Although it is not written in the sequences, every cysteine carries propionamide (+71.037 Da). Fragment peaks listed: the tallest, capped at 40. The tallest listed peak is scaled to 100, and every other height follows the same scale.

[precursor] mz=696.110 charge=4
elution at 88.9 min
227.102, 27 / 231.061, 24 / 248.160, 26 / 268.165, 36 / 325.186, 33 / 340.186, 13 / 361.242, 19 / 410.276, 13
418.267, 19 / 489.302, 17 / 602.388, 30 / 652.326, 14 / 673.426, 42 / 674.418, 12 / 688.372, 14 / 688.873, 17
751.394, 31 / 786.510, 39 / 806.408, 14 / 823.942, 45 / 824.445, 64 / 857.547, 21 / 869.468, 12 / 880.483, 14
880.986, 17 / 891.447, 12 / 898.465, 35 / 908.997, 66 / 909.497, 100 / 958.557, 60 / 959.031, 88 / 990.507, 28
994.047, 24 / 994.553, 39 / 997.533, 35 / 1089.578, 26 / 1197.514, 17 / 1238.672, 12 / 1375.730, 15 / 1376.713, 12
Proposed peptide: N(+0.98)DANPETHAFVTSPEIVTALAIAGTLK - more likely than not, 80%; NDAN(+0.98)PETHAFVTSPEIVTALAIAGTLK - less likely, 10%
The doubt is over which residue is modified.
From protein: Aconitate hydratase, mitochondrial (ACO2, P20004); Taxon: Bos taurus
What each peak is for the leading candidate:
673.43	y7
786.51	y8
602.39	y6
231.06	b2
857.55	y9
361.24	y3
418.27	y4
1197.51	b11
489.30	y5

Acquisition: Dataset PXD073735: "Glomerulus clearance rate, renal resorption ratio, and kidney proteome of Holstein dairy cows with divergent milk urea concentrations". The sample derives from Bos taurus. Sample conditions: strain: German Holstein; material: kidney cortex and medulla; medium: total mixed ration, 15% crude protein. Digestion of the proteins employed trypsin. Source instrument: Q Exactive HF.